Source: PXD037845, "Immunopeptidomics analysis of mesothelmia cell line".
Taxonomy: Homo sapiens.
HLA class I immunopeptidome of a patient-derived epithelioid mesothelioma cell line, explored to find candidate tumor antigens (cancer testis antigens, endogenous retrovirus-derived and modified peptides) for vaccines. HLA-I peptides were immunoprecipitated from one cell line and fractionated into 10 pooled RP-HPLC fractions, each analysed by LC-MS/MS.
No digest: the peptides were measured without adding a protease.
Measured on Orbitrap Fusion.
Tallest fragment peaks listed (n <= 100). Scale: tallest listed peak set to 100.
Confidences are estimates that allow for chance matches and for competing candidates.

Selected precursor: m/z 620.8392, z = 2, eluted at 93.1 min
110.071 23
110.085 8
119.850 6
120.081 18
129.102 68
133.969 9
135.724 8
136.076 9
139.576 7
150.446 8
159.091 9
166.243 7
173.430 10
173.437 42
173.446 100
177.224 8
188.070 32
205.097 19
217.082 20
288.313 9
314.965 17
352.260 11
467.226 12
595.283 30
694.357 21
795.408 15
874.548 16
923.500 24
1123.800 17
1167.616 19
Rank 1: SEIHQVTKIW 0.99
Modifications: none
Molecular formula: C57H89N15O16
Precursor mass error: +2.2 ppm
Explained intensity: 29%
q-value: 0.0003
Species: Homo sapiens
Precursor neutral mass: 1239.664 Da
Residues whose order the peaks leave open: S1-E2, I3-H4
Fragment ions:
110.07,imm. H
159.09,imm. W
205.10,y1
217.08,b2
467.23,b4
595.28,b5
694.36,b6
795.41,b7
923.50,b8